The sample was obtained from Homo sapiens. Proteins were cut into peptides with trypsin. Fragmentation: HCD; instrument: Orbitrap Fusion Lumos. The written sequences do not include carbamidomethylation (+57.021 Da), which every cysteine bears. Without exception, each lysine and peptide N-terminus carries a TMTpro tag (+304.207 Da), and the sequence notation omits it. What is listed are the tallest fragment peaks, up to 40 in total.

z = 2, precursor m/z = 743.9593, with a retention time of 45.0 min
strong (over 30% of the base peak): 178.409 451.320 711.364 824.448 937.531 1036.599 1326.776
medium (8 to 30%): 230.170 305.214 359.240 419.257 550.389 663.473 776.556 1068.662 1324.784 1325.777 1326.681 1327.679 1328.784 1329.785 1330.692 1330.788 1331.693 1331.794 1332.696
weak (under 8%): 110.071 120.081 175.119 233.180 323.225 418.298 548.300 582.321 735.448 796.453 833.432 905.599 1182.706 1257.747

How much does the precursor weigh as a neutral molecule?
Using (m/z − 1.00728) × 2, the mass is 1485.904 Da.

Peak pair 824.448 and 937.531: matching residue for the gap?
The gap equals 113.083 and corresponds to leucine or isoleucine (L/I), which has a residue mass of 113.084.

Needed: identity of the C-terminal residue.
Lysine (K)

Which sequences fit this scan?
NYEILVK
Conf.: 0.99

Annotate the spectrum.
tag ion = 305.214; b1 = 419.257; y1 = 451.320; y2 = 550.389; b2 = 582.321; y3 = 663.473; b3 = 711.364; parent-NH3++ = 735.448; y4 = 776.556; a4 = 796.453; b4 = 824.448; y5 = 905.599; b5 = 937.531; b6 = 1036.599; y6 = 1068.662

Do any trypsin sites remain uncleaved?
Count: 0.

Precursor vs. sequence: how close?
The mass error is -0.8 ppm, as the calculated m/z is 743.9599.

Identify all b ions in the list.
b1, b2, b3, b4, b5 and b6.